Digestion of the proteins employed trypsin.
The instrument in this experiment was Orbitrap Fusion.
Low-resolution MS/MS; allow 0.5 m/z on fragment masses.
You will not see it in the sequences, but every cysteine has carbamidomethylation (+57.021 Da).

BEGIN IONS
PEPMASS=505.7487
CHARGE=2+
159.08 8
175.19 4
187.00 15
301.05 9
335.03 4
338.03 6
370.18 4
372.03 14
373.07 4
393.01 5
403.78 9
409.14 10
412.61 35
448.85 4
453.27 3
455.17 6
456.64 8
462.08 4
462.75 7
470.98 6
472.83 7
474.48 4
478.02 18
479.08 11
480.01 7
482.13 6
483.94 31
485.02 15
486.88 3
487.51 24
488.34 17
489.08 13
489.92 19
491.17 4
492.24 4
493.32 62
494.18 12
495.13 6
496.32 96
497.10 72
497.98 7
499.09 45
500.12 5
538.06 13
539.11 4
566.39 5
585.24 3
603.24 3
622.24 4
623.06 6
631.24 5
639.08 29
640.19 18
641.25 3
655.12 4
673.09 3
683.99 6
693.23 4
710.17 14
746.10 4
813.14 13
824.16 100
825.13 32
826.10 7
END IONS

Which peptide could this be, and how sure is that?
1. SVNATEAYR (confidence 0.99)

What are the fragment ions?
338.03 is y2, 409.14 is y3, 538.06 is y4, 639.08 is y5, 710.17 is y6, 824.16 is y7, 412.61 is y7++, 187.00 is b2, 301.05 is b3, 372.03 is b4, 673.09 is b7, 693.23 is y6-NH3, 403.78 is y7-H2O++, 455.17 is b5-H2O, 585.24 is b6-NH3, 655.12 is b7-H2O, 159.08 is a2, 496.32 is precursor-H2O++, 373.07 is b4 13C, 539.11 is y4 13C, 825.13 is y7 13C

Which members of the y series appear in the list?
y2, y3, y4, y5, y6 and y7.